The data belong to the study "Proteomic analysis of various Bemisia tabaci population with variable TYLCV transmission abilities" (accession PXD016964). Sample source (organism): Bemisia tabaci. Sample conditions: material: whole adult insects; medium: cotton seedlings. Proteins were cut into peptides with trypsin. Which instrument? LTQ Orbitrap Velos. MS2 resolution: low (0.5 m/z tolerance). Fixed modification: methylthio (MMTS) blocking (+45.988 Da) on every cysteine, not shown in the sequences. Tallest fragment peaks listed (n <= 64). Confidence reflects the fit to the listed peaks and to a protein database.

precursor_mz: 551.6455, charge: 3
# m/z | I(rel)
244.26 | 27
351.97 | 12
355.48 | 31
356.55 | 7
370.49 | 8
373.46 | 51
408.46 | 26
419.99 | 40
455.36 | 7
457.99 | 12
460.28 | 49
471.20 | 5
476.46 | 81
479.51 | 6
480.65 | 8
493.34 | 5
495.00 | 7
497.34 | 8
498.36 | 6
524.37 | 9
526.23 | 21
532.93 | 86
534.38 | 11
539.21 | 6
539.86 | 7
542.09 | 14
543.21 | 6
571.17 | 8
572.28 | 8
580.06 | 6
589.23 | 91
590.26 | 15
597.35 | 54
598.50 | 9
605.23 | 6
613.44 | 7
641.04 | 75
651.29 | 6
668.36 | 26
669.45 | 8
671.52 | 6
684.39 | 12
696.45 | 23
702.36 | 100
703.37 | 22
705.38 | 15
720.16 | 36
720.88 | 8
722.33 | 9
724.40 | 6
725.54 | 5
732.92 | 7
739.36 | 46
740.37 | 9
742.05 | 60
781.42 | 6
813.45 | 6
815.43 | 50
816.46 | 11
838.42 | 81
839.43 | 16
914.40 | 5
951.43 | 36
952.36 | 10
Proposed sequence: GINQLAAAVLLESEPK
Probability correct: 0.99
Next best: n/a
Modifications: none; Chemical formula: C73H125N19O24; Calculated mass: 1651.9145 Da; Error: +0.1 ppm; Explained intensity: 80%; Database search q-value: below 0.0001; Organism: Bemisia tabaci; Neutral mass: 1651.915 Da
Peak labels: 702.36 y6, 589.23 y5, 532.93 b11(2+), 838.42 b9, 476.46 b10(2+), 641.04 b13(2+), 742.05 y14(2+), 597.35 b6 or b12(2+), 815.43 y7, 460.28 y4, 739.36 b8, 419.99 b9(2+), 951.43 b10, 244.26 y2, 668.36 b7, 408.46 y7(2+), 696.45 b14-H2O(2+), 703.37 y6 isotope, 526.23 b5, 839.43 b9 isotope, 590.26 y5 isotope, 705.38 b14(2+), 684.39 y6-H2O, 351.97 y6(2+), 457.99 y8(2+), 816.46 y7 isotope, 952.36 b10 isotope, 740.37 b8 isotope, 722.33 b8-NH3, 571.17 y5-H2O, 370.49 b8(2+), 669.45 b7 isotope, 732.92 y14-H2O(2+), 651.29 b7-NH3, 914.40 y8, 493.34 y9(2+)